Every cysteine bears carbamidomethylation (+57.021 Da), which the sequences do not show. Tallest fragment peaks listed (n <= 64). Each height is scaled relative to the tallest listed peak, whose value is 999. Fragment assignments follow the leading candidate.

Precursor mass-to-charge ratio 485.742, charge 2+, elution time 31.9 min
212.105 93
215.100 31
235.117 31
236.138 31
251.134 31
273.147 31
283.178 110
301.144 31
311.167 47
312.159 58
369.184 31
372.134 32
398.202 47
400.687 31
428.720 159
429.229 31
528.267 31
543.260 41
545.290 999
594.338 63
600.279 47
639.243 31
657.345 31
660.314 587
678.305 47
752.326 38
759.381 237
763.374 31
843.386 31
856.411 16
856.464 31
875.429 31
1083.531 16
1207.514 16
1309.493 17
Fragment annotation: y4 545.290, y4²⁺ 273.147, y5 660.314, y6 759.381, y7²⁺ 428.720, b3 212.105, b4 311.167, y4-NH3 528.267, a4 283.178
Proposed peptide: GGPVDPCLR
P(correct): 0.99
Runners-up: none
Modifications: only the fixed ones
Monoisotopic mass: 969.4702 Da
Backbone bonds with an ion: 4 of 8
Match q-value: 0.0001
Precursor neutral mass: 969.469 Da
Residues the ladder does not order: P6-R9

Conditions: Sample origin: Oncorhynchus mykiss. Sample details: material: posterior intestinal mucosa; treatment: Yersinia ruckeri biotype 1 (CSF007-82) bath exposure; time: 3 days post exposure; extract: FASP tryptic digest. The proteins were cleaved with trypsin. Source instrument: TripleTOF 5600.